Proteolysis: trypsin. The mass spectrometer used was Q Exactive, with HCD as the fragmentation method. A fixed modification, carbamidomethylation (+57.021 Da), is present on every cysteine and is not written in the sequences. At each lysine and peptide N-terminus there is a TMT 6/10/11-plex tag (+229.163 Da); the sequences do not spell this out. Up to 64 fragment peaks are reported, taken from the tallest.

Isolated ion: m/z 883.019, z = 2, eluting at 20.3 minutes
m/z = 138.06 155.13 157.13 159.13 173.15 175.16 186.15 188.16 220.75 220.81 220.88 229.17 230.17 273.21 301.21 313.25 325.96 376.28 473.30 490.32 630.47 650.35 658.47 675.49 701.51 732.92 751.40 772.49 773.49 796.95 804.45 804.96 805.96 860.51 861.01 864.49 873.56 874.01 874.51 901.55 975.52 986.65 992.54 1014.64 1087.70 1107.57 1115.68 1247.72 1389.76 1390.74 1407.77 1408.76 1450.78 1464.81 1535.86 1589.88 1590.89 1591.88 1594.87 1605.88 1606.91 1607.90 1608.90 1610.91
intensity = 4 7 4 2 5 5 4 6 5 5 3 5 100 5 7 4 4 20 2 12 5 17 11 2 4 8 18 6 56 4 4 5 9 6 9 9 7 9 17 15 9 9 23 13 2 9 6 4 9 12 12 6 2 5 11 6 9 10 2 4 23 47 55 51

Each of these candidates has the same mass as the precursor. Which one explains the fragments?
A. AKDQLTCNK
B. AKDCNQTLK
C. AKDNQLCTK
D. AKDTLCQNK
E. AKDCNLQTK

Answer: A

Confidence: high
Fragment ions:
230.17 → whole tag
273.21 → a1
301.21 → b1
376.28 → y1
473.30 → y2-NH3
490.32 → y2
630.47 → a2
650.35 → y3
658.47 → b2
732.92 → y8++
751.40 → y4
773.49 → b3
864.49 → y5
873.56 → a4
874.01 → precursor-H2O++
874.51 → precursor-NH3++
901.55 → b4
975.52 → y6-NH3
986.65 → a5
992.54 → y6
1014.64 → b5
1107.57 → y7
1115.68 → b6
1389.76 → b8